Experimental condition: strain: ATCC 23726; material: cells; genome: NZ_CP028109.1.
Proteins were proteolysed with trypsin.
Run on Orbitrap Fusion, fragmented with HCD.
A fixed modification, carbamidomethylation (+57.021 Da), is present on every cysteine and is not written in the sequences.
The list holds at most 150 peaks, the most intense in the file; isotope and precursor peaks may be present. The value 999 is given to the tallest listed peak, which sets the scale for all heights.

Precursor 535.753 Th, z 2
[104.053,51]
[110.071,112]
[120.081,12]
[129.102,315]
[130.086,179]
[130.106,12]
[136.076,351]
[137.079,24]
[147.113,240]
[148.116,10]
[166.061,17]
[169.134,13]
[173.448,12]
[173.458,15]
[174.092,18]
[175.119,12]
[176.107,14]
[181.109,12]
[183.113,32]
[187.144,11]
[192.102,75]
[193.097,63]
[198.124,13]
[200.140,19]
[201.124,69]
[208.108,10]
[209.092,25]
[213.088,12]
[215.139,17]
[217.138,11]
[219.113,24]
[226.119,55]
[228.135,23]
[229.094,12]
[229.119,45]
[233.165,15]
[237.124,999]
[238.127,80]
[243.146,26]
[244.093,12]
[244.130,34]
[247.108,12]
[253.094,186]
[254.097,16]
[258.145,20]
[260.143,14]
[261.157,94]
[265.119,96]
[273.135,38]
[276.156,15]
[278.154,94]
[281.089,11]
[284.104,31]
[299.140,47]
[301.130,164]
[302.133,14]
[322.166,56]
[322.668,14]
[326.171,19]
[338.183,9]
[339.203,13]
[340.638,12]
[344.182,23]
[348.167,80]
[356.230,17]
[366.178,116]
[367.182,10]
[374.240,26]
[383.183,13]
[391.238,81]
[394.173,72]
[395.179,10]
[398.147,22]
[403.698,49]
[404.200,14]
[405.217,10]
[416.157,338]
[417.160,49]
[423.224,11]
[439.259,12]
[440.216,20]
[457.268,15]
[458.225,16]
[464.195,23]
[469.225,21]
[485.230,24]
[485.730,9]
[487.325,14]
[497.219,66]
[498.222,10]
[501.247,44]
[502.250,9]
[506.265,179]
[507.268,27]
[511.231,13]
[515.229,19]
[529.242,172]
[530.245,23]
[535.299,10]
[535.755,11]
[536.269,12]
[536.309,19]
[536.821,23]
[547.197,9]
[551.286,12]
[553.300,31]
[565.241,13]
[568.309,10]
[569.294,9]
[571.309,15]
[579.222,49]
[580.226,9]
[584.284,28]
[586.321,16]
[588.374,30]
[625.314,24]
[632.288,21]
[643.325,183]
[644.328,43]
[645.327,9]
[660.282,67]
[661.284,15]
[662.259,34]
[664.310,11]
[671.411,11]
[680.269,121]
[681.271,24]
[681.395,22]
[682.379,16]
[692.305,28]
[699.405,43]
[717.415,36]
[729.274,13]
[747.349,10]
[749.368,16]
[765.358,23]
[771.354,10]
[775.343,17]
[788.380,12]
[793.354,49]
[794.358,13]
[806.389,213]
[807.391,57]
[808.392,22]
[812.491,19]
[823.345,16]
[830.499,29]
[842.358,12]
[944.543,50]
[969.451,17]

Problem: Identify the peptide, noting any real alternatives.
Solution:
1) TYYHDLMK - 99%

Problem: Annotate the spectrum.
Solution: 147.113 is y1 +K | 278.154 is y2 +M | 391.238 is y3 +L | 506.265 is y4 +D | 643.325 is y5 +H | 322.166 is y5(2+) | 806.389 is y6 +Y | 403.698 is y6(2+) | 969.451 is y7 +Y | 485.230 is y7(2+) | 265.119 is b2 +TY | 565.241 is b4 +YH | 680.269 is b5 +D | 340.638 is b5(2+) | 793.354 is b6 +L | 129.102 is y1-H2O | 130.086 is y1-NH3 | 260.143 is y2-H2O | 625.314 is y5-H2O | 788.380 is y6-H2O | 247.108 is b2-H2O | 662.259 is b5-H2O | 775.343 is b6-H2O | 237.124 is a2 | 765.358 is a6 | 535.755 is parent(2+) | 201.124 is int(DL-CO) | 229.119 is int(DL) | 253.094 is int(HD) | 273.135 is int(YH-CO) | 301.130 is int(YH) | 366.178 is int(HDL) | 416.157 is int(YHD) | 464.195 is int(YYH) | 497.219 is int(HDLM) | 529.242 is int(YHDL) | 579.222 is int(YYHD) | 104.053 is M immonium | 110.071 is H immonium | 136.076 is Y immonium | 130.106 is y1-H2O+i | 137.079 is Y immonium+i | 148.116 is y1+i | 238.127 is a2+i | 254.097 is int(HD)+i | 302.133 is int(YH)+i | 322.668 is y5(2+)+i | 367.182 is int(HDL)+i | 404.200 is y6(2+)+i | 417.160 is int(YHD)+i | 485.730 is y7(2+)+i | 498.222 is int(HDLM)+i | 507.268 is y4+i | 530.245 is int(YHDL)+i | 580.226 is int(YYHD)+i | 644.328 is y5+i | 645.327 is y5+2i | 681.271 is b5+i | 794.358 is b6+i | 807.391 is y6+i | 808.392 is y6+2i

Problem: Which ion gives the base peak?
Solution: m/z 237.124 is due to a2, that is, the first 2 residues (TY), charge 1+, minus CO.